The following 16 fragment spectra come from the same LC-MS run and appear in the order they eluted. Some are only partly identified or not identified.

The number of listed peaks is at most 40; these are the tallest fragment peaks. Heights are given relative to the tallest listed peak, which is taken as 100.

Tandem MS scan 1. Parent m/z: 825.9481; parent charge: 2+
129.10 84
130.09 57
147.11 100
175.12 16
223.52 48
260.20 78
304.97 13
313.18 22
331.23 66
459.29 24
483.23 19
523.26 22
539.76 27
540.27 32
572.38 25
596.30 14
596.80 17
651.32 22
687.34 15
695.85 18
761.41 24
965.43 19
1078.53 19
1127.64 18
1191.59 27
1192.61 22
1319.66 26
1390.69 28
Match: KEQHQNEALLQAIK via the M+1 peak
Confidence: almost certain, 99%
Share of listed intensity explained: 89%; Backbone bonds with an ion: 9 of 13; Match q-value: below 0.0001; Precursor neutral mass: 1649.882 Da (M+1 peak)
Ion assignments: 129.10 -> y1-H2O+, 130.09 -> y1-NH3+, 147.11 -> y1+, 260.20 -> y2+, 313.18 -> LQA internal, 331.23 -> y3+, 459.29 -> y4+, 483.23 -> b8++, 523.26 -> b4+, 539.76 -> b9++, 540.27 -> b9++ M+1, 572.38 -> y5+, 596.30 -> b10++, 596.80 -> b10++ M+1, 651.32 -> b5+, 687.34 -> b12-NH3++, 695.85 -> b12++, 761.41 -> y13++, 965.43 -> b8+, 1078.53 -> b9+, 1127.64 -> y10+, 1191.59 -> b10+, 1319.66 -> b11+, 1390.69 -> b12+

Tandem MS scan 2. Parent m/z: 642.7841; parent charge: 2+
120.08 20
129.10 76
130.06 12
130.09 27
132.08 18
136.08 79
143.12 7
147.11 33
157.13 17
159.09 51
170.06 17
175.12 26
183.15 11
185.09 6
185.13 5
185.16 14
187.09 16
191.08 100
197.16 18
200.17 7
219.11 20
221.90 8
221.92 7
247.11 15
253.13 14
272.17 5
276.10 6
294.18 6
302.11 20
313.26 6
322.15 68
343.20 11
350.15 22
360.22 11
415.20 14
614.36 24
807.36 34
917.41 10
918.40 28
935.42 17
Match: YWQSNMN[+0.9840]NVK
Confidence: about even, 55%
Could also be: YWQSN[+0.9840]MNNVK (less likely, 30%)
Precursor neutral mass: 1283.554 Da
Ion assignments, taking the likeliest candidate: 129.10 -> y1-H2O+, 130.09 -> y1-NH3+, 136.08 -> imm. Y, 147.11 -> y1+, 159.09 -> imm. W, 322.15 -> a2+, 343.20 -> y3-NH3+, 350.15 -> b2+, 360.22 -> y3+, 807.36 -> y7+, 917.41 -> y8-H2O+, 918.40 -> y8-NH3+, 935.42 -> y8+

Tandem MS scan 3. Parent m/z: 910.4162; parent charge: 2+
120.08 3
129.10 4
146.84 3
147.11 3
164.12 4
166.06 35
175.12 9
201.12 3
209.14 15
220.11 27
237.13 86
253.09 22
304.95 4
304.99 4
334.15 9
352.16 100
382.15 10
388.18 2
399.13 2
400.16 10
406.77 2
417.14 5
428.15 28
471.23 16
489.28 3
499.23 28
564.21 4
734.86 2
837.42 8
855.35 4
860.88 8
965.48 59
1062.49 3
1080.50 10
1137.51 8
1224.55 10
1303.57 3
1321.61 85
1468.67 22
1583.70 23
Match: VHDFPSGN[+0.9840]GAGGSFSLNR
Confidence: almost certain, 99%
Share of listed intensity explained: 78%; Backbone bonds with an ion: 10 of 17; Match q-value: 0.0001; Precursor neutral mass: 1818.818 Da
Ion assignments: 120.08 -> imm. F, 175.12 -> y1+, 201.12 -> SL internal, 209.14 -> a2+, 237.13 -> b2+, 253.09 -> HD internal, 334.15 -> b3-H2O+, 352.16 -> b3+, 400.16 -> HDF internal, 471.23 -> a4+, 489.28 -> y4+, 499.23 -> b4+, 837.42 -> y8+, 855.35 -> b8+, 860.88 -> y17++, 965.48 -> y10+, 1062.49 -> y11-H2O+, 1080.50 -> y11+, 1224.55 -> y13+, 1321.61 -> y14+, 1468.67 -> y15+, 1583.70 -> y16+

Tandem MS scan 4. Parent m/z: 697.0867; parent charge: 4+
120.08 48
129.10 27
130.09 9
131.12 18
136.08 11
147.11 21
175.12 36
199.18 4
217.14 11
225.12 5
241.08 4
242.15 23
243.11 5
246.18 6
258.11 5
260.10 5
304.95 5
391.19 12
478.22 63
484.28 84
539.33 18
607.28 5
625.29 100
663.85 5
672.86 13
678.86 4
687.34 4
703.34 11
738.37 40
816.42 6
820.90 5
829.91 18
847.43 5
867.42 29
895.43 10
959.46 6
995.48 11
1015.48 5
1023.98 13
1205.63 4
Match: LQQNVDKLEHHSTQMQELFSSER via the M+1 peak
Confidence: highly likely, 90%
Share of listed intensity explained: 62%; Backbone bonds with an ion: 10 of 22; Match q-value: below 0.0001; Precursor neutral mass: 2784.318 Da (M+1 peak)
Ion assignments: 120.08 -> imm. F, 175.12 -> y1+, 225.12 -> b2-NH3+, 242.15 -> b2+, 243.11 -> QN internal, 258.11 -> QE internal, 260.10 -> QM internal, 391.19 -> y3+, 478.22 -> y4+, 607.28 -> y5-H2O+, 625.29 -> y5+, 738.37 -> y6+, 820.90 -> b14-H2O++, 829.91 -> b14++, 867.42 -> y7+, 895.43 -> b15++, 959.46 -> b16++, 995.48 -> y8+, 1023.98 -> b17++, 1205.63 -> b10+

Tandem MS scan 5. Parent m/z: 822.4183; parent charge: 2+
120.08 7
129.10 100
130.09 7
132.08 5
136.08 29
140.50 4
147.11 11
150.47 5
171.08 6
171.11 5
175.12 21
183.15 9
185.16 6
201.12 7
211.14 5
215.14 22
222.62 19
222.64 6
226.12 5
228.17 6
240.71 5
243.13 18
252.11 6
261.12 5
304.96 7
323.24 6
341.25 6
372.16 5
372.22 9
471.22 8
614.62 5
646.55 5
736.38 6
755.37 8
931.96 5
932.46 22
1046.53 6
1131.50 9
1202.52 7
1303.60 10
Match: KVITAFNDGLNHLDS
Confidence: highly likely, 90%
Share of listed intensity explained: 16%; Backbone bonds with an ion: 6 of 14; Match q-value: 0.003; Precursor neutral mass: 1642.822 Da
Ion assignments: 120.08 -> imm. F, 211.14 -> b2-NH3+, 228.17 -> b2+, 323.24 -> b3-H2O+, 341.25 -> b3+, 471.22 -> y4+, 755.37 -> y7+, 1131.50 -> y10+, 1202.52 -> y11+, 1303.60 -> y12+

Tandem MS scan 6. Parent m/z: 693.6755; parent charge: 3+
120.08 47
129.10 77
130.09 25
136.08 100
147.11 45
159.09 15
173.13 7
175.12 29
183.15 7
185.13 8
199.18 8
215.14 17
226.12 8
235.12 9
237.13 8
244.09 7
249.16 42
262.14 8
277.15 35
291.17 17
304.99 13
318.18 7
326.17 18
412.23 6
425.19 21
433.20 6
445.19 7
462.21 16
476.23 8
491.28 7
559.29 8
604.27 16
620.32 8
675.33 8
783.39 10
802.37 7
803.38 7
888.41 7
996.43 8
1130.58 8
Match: KNEPEHNVAYLYESLSGK via the M+1 peak
Confidence: highly likely, 90%
Share of listed intensity explained: 46%; Backbone bonds with an ion: 7 of 17; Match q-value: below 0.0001; Precursor neutral mass: 2078.005 Da (M+1 peak)
Ion assignments: 129.10 -> y1-H2O+, 130.09 -> y1-NH3+, 136.08 -> imm. Y, 147.11 -> y1+, 226.12 -> b2-NH3+, 291.17 -> y3+, 425.19 -> b7++, 491.28 -> y5+, 620.32 -> y6+, 783.39 -> y7+, 1130.58 -> y10+

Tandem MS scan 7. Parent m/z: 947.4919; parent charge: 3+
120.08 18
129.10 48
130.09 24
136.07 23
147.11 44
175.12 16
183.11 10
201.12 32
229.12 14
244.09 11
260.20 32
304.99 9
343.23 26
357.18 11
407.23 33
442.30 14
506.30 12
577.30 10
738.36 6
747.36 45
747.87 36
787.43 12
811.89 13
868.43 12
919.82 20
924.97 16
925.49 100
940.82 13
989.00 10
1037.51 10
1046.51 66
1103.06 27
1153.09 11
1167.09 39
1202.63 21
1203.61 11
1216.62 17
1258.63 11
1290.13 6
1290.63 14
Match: EVADEVTRPRPAGDELLQDIQVM[+15.9949]LK via the M+2 peak
Confidence: almost certain, 99%
Share of listed intensity explained: 73%; Backbone bonds with an ion: 12 of 24; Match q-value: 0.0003; Precursor neutral mass: 2839.454 Da (M+2 peak)
Ion assignments: 129.10 -> y1-H2O+, 130.09 -> y1-NH3+, 147.11 -> y1+, 201.12 -> a2+, 229.12 -> b2+, 244.09 -> QD internal, 260.20 -> y2+, 343.23 -> y3-CH4SO+, 357.18 -> LQD internal, 407.23 -> y3+, 442.30 -> y4-CH4SO+, 506.30 -> y4+, 577.30 -> b10++, 738.36 -> b14-H2O++, 811.89 -> b15++, 868.43 -> b16++, 924.97 -> b17++, 925.49 -> precursor-CH4SO+++, 940.82 -> precursor-H2O+++, 989.00 -> b18++, 1037.51 -> b19-H2O++, 1046.51 -> b19++, 1103.06 -> b20++, 1167.09 -> b21++, 1216.62 -> b22++, 1290.13 -> b23++, 1290.63 -> b23++ M+1

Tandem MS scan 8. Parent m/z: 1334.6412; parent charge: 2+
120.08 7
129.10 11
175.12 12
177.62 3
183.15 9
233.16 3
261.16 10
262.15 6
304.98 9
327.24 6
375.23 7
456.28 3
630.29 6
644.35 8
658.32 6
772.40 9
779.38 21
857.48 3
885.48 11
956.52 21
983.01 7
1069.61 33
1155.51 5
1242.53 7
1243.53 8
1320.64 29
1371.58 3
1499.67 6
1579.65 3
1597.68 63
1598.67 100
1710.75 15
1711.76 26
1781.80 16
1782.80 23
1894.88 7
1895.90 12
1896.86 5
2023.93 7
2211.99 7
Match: KVVEGMQLALPEESSSSDSMWLSR via the M+2 peak
Confidence: almost certain, 99%
Share of listed intensity explained: 74%; Backbone bonds with an ion: 14 of 23; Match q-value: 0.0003; Precursor neutral mass: 2667.268 Da (M+2 peak)
Ion assignments: 175.12 -> y1+, 262.15 -> y2+, 327.24 -> b3+, 375.23 -> y3+, 456.28 -> b4+, 644.35 -> b6+, 772.40 -> b7+, 779.38 -> y6+, 885.48 -> b8+, 956.52 -> b9+, 1069.61 -> b10+, 1155.51 -> y10+, 1242.53 -> y11+, 1243.53 -> y11+ M+1, 1371.58 -> y12+, 1579.65 -> y14-H2O+, 1597.68 -> y14+, 1598.67 -> y14+ M+1, 1710.75 -> y15+, 1711.76 -> y15+ M+1, 1781.80 -> y16+, 1782.80 -> y16+ M+1, 1894.88 -> y17+

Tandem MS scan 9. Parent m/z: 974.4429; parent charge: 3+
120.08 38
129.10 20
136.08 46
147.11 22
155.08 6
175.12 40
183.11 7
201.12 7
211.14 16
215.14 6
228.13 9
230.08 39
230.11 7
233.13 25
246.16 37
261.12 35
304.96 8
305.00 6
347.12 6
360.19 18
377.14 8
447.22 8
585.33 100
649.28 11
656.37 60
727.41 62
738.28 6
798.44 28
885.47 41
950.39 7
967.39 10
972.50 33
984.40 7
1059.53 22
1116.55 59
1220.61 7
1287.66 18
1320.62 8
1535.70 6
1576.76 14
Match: DNFGSSFSAAPYVSSDGLGSSSAAAPLEAR via the M+3 peak
Confidence: more likely than not, 80%
Could also be: DN[+0.9840]FGSSFSAAPYVSSDGLGSSSAAAPLEAR via the M+2 peak (less likely, 10%)
Precursor neutral mass: 2920.307 Da (M+3 peak)
Ion assignments, taking the likeliest candidate: 120.08 -> imm. F, 136.08 -> imm. Y, 175.12 -> y1+, 211.14 -> PL internal, 228.13 -> GLG internal, 230.08 -> b2+, 230.11 -> SAA internal, 233.13 -> PY-CO internal, 246.16 -> y2+, 261.12 -> PY internal, 347.12 -> SSDG internal, 360.19 -> PYV internal, 377.14 -> b3+, 447.22 -> PYVS internal, 585.33 -> y5+, 649.28 -> PYVSSD internal, 656.37 -> y6+, 727.41 -> y7+, 738.28 -> b7-NH3+, 798.44 -> y8+, 885.47 -> y9+, 967.39 -> b10-NH3+, 972.50 -> y10+, 984.40 -> b10+, 1059.53 -> y11+, 1116.55 -> y12+

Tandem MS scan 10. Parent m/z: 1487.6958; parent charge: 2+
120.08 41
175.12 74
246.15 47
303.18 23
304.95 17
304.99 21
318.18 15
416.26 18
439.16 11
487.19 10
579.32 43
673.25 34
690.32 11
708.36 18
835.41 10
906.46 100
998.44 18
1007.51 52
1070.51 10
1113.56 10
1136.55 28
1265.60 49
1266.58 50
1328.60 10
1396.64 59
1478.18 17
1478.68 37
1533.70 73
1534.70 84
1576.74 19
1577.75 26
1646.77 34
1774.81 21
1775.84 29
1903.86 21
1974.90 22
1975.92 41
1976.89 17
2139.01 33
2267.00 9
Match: IGFFNQQYAEQLHMEETPTEYLQR via the M+2 peak
Confidence: almost certain, 99%
Share of listed intensity explained: 74%; Backbone bonds with an ion: 17 of 23; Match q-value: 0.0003; Precursor neutral mass: 2973.377 Da (M+2 peak)
Ion assignments: 120.08 -> imm. F, 175.12 -> y1+, 303.18 -> y2+, 318.18 -> b3+, 416.26 -> y3+, 579.32 -> y4+, 690.32 -> b6-NH3+, 708.36 -> y5+, 835.41 -> b7+, 906.46 -> y7+, 1007.51 -> y8+, 1136.55 -> y9+, 1265.60 -> y10+, 1396.64 -> y11+, 1478.18 -> precursor-NH3++, 1478.68 -> precursor-NH3++ M+1, 1533.70 -> y12+, 1534.70 -> y12+ M+1, 1576.74 -> b13+, 1577.75 -> b13+ M+1, 1646.77 -> y13+, 1774.81 -> y14+, 1903.86 -> y15+, 1974.90 -> y16+, 1975.92 -> y16+ M+1

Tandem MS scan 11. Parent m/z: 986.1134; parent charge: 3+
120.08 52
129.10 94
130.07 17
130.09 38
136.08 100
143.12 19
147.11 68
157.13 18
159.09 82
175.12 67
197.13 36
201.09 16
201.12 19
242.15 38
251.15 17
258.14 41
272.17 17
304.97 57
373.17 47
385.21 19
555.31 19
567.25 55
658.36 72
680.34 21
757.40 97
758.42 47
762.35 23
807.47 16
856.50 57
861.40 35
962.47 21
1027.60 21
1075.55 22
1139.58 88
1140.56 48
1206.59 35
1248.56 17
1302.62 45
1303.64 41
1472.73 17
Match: ADSGVHLC[+57.0215]VIDDSNEHMLTVWDWQK via the M+1 peak
Confidence: highly likely, 90%
Share of listed intensity explained: 33%; Backbone bonds with an ion: 7 of 24; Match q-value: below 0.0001; Precursor neutral mass: 2955.318 Da (M+1 peak)
Ion assignments: 129.10 -> y1-H2O+, 130.09 -> y1-NH3+, 147.11 -> y1+, 159.09 -> imm. W, 258.14 -> y2-NH3+, 373.17 -> y5-NH3++, 567.25 -> b6+, 680.34 -> b7+, 762.35 -> y5+, 962.47 -> y7+, 1075.55 -> y8+, 1206.59 -> y9+

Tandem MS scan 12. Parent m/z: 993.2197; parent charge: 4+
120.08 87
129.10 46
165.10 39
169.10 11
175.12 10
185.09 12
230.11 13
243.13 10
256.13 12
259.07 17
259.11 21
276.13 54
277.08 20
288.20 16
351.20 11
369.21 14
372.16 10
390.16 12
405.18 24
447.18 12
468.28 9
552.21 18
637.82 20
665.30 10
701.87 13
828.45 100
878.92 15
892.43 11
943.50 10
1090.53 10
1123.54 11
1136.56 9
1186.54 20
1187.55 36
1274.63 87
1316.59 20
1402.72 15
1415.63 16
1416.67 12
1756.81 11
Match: FQEM[+15.9949]IETTLDMDQVENHEFLVKPSFDPNLSELR via the M+2 peak
Confidence: more likely than not, 80%
Could also be: FQEM[+15.9949]IETTLDMDQVEN[+0.9840]HEFLVKPSFDPNLSELR via the M+1 peak (less likely, 10%)
Precursor neutral mass: 3968.850 Da (M+2 peak)
Ion assignments, taking the likeliest candidate: 120.08 -> imm. F, 175.12 -> y1+, 185.09 -> PS internal, 243.13 -> IE internal, 259.07 -> EM[+15.9949]-H2O internal, 259.11 -> b2-NH3+, 276.13 -> b2+, 277.08 -> EM[+15.9949] internal, 288.20 -> y2+, 372.16 -> EM[+15.9949]I-H2O internal, 390.16 -> EM[+15.9949]I internal, 405.18 -> b3+, 447.18 -> PSFD internal, 552.21 -> b4+, 637.82 -> y11++, 665.30 -> b5+, 701.87 -> y12++, 828.45 -> y7+, 1274.63 -> y11+, 1402.72 -> y12+

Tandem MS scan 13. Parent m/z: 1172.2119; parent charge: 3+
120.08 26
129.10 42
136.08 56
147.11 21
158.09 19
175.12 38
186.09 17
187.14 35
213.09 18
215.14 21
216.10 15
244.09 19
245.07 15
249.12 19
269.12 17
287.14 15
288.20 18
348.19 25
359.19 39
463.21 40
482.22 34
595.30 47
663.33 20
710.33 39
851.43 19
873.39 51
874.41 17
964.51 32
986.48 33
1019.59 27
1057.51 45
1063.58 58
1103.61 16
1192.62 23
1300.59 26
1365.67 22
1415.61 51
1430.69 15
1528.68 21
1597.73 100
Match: FTYDQEGDSLQ[+0.9840]MFHTLERPDQAFQIVELR
Confidence: less likely, 20%
Could also be: FTYDQ[+0.9840]EGDSLQMFHTLERPDQAFQIVELR (less likely, 20%); FTYDQEGDSLQMFHTLERPDQAFQIVELR via the M+1 peak (less likely, 15%)
Precursor neutral mass: 3513.614 Da
Ion assignments, taking the likeliest candidate: 120.08 -> imm. F, 136.08 -> imm. Y, 158.09 -> y1-NH3+, 175.12 -> y1+, 249.12 -> b2+, 288.20 -> y2+, 1103.61 -> y9+, 1430.69 -> y24++

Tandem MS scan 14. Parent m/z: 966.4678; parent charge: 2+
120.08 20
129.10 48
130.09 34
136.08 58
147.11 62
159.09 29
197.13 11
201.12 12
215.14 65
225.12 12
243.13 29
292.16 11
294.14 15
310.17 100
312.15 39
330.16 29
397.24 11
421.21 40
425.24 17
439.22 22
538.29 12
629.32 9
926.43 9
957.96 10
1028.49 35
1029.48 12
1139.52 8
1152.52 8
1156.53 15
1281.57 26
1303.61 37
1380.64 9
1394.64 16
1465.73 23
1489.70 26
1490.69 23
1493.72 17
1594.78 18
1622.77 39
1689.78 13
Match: EISLWFQPEELVEYK + a sodium ion in place of a proton (+21.982 Da) (site open)
Confidence: highly likely, 90%
Precursor neutral mass: 1930.921 Da
Ion assignments: 120.08 -> imm. F, 129.10 -> y1-H2O+, 130.09 -> y1-NH3+, 136.08 -> imm. Y, 147.11 -> y1+, 159.09 -> imm. W, 201.12 -> IS internal, 215.14 -> a2+, 225.12 -> b2-H2O+, 243.13 -> b2+, 292.16 -> y2-H2O+, 310.17 -> y2+, 312.15 -> b3-H2O+, 330.16 -> b3+, 421.21 -> y3-H2O+, 425.24 -> b4-H2O+, 439.22 -> y3+, 538.29 -> y4+, 629.32 -> b5+, 957.96 -> precursor-NH3++, 1028.49 -> y8+, 1139.52 -> y9-NH3+, 1156.53 -> y9+, 1281.57 -> b10+, 1303.61 -> y10+, 1394.64 -> b11+, 1465.73 -> a12+, 1489.70 -> y11+, 1493.72 -> b12+, 1594.78 -> a13+, 1622.77 -> b13+, 1689.78 -> y13+

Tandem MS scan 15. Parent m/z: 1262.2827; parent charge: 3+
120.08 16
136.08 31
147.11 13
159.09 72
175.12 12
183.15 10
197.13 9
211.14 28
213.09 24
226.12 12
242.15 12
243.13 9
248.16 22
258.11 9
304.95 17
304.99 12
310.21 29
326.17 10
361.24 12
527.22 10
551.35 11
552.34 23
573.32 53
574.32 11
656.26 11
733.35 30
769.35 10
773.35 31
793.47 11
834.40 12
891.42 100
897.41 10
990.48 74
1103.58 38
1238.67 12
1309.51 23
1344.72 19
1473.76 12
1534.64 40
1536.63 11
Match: LEPLVLQMSNLESSGADPDWQELQIVGTC[+57.0215]PDITK via the M+1 peak
Confidence: highly likely, 90%
Share of listed intensity explained: 74%; Backbone bonds with an ion: 15 of 33; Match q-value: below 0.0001; Precursor neutral mass: 3783.826 Da (M+1 peak)
Ion assignments: 147.11 -> y1+, 159.09 -> imm. W, 183.15 -> PL-CO internal, 211.14 -> PL internal, 213.09 -> DP internal, 242.15 -> LQ internal, 243.13 -> b2+, 248.16 -> y2+, 258.11 -> QE internal, 310.21 -> PLV internal, 326.17 -> PDI internal, 361.24 -> y3+, 527.22 -> PDWQ internal, 551.35 -> PLVLQ internal, 552.34 -> b5+, 573.32 -> y5+, 656.26 -> PDWQE internal, 733.35 -> y6+, 769.35 -> PDWQEL internal, 793.47 -> b7+, 834.40 -> y7+, 891.42 -> y8+, 990.48 -> y9+, 1103.58 -> y10+, 1238.67 -> b11+, 1344.72 -> y12+, 1473.76 -> y13+

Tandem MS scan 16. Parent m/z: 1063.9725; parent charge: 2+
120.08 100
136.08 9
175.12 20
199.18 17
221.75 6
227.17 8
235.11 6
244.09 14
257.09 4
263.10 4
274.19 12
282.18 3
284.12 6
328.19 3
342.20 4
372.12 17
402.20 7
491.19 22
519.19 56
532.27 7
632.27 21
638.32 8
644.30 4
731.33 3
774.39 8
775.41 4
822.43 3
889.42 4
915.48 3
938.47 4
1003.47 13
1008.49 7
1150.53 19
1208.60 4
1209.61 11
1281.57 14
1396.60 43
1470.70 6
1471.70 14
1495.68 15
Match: C[+39.9949]LDFLVDMFNDEIEEVR
Confidence: more likely than not, 75%
Precursor neutral mass: 2125.930 Da
Ion assignments: 120.08 -> imm. F, 175.12 -> y1+, 235.11 -> DF-CO internal, 257.09 -> b2+, 263.10 -> DF internal, 274.19 -> y2+, 328.19 -> LVD internal, 372.12 -> b3+, 491.19 -> a4+, 519.19 -> b4+, 532.27 -> y4+, 632.27 -> b5+, 731.33 -> b6+, 774.39 -> y6+, 889.42 -> y7+, 1003.47 -> y8+, 1150.53 -> y9+, 1281.57 -> y10+, 1396.60 -> y11+, 1495.68 -> y12+

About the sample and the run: Species sampled: Mus musculus. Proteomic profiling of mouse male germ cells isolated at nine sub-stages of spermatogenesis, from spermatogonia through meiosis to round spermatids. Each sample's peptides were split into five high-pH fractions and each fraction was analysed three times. Conditions of this sample: material: male germ cells; fraction: fraction 2. Proteins were subjected to digestion with trypsin. Instrument = Q Exactive HF; fragmentation = HCD.